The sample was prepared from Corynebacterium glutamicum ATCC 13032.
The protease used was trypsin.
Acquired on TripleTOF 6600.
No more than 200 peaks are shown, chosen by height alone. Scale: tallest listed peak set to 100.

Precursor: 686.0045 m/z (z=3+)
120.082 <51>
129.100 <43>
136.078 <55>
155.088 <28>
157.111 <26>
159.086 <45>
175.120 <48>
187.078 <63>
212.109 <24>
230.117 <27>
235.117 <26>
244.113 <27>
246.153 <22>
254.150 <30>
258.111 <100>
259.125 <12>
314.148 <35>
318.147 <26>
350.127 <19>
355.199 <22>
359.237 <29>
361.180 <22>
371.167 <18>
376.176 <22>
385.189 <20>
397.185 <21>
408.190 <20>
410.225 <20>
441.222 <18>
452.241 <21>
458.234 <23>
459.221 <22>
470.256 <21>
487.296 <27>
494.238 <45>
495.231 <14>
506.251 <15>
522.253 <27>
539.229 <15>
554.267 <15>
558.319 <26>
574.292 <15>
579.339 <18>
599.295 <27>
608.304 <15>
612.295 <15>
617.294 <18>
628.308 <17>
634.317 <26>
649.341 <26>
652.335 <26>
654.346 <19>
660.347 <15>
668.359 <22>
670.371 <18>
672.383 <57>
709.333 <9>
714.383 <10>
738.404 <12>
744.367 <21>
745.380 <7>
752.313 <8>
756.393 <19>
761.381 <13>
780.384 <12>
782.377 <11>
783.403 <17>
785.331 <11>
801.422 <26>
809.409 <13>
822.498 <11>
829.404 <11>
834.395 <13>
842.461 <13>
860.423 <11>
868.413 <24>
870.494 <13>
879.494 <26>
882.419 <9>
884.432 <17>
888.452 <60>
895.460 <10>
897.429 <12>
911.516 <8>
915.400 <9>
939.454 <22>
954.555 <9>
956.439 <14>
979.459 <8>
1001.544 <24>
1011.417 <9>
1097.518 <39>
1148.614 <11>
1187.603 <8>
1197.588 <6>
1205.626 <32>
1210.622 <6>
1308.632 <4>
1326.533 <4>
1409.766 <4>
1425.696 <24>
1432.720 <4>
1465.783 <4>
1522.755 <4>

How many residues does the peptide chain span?
Number of residues: 19.

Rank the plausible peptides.
ADAIYPGYGFLSENAQLAR - 99%

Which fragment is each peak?
120.08 Imm-F | 136.08 Imm-Y | 175.12 y1 | 230.12 a3 | 246.15 y2 | 258.11 b3 | 314.15 int NAQ | 318.15 int YPG | 359.24 y3 | 487.30 y4 | 672.38 y6 | 783.40 y7-H2O | 801.42 y7 | 888.45 y8 | 1001.54 y9 | 1148.61 y10 | 1187.60 y11-H2O | 1205.63 y11 | 1425.70 y13 | 1522.76 y14
Probably mixed in: ASLATESWLSAASFQETTR, charge 3, m/z 686.01; its peaks: 634.32 y5 | 868.41 y7 | 939.45 y8 | 1097.52 y10